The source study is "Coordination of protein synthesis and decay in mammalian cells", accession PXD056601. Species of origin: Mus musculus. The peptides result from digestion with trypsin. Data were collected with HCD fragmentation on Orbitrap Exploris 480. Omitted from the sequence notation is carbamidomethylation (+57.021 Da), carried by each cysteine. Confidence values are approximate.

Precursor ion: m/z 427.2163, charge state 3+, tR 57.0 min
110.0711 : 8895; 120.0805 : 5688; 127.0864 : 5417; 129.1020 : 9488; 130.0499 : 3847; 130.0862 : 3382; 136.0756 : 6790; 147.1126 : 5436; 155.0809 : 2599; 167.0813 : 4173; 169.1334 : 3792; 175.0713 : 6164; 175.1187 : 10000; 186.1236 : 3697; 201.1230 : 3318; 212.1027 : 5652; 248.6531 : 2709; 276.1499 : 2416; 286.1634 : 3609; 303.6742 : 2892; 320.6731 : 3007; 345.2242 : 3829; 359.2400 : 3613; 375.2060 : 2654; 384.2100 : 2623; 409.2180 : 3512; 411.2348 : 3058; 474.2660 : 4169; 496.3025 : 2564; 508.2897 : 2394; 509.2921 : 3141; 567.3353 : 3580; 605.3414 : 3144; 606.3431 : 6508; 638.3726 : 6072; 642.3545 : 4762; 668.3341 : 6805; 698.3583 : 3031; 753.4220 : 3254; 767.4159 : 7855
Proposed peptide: DSPNVEAAHLAR - 0.99
Modifications: none
Chemical formula: C53H86N18O19
Explained intensity: 32%
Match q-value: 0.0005
Protein match: Zinc finger transcription factor Trps1 (Trps1, Q925H1)
Location: 829-840
Organism: Mus musculus
Residues whose order the peaks leave open: D1-V5, L10-A11
Fragment ions: immonium H at 110.0711 | a2 at 175.0713 | y1 at 175.1187 | y4(2+) at 248.6531 | y3 at 359.2400 | y7-18(2+) at 375.2060 | y7(2+) at 384.2100 | y4 at 496.3025 | y5 at 567.3353 | y6 at 638.3726 | y7 at 767.4159